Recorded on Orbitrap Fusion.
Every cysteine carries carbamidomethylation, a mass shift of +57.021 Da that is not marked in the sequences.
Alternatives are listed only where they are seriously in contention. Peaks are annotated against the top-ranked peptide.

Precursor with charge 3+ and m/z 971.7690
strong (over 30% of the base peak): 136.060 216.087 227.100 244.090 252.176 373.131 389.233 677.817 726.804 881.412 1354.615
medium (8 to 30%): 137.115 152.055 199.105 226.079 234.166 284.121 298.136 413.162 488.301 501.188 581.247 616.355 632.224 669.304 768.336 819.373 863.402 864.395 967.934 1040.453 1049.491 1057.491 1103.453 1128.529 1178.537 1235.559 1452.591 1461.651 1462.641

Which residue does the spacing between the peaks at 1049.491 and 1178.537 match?
gap=129.046; residue=glutamate (E); residue mass=129.043

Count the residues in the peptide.
It has 25 residues.

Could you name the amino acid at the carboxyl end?
Lysine, i.e. K.

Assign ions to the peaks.
y2 +PK[Label:13C(6)15N(2)] (252.176), y3 +H (389.233), y4 +V (488.301), y5 +Q (616.355), y8 +S[Phospho]QE (1040.453), y12 (1452.591), y12²⁺ (726.804), b2 +NE (244.090), b3 +E (373.131), b4 +Q (501.188), b5 +M (632.224), b6 +K[Label:13C(6)15N(2)] (768.336), b7 +L (881.412), b9 +PA (1049.491), b10 +E (1178.537), b11 +G (1235.559), b13 +PE (1461.651), y1-H2O (137.115), y2-H2O (234.166), y9-H3PO4 (1057.491), y10-H3PO4 (1128.529), y12-H3PO4 (1354.615), y12-H3PO4²⁺ (677.817), y15-H3PO4²⁺ (819.373), y18-H3PO4²⁺ (967.934), b2-H2O (226.079), b7-H2O (863.402), b7-NH3 (864.395), int. PE-CO (199.105), int. PE (227.100), int. EGP (284.121), int. PAE (298.136), int. EGPE (413.162), int. PAEGPE (581.247), b13+i (1462.641)

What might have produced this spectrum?
NEEQMK[Label:13C(6)15N(2)]LPAEGPEPEADS[Phospho]QEQVHPK[Label:13C(6)15N(2)], 0.99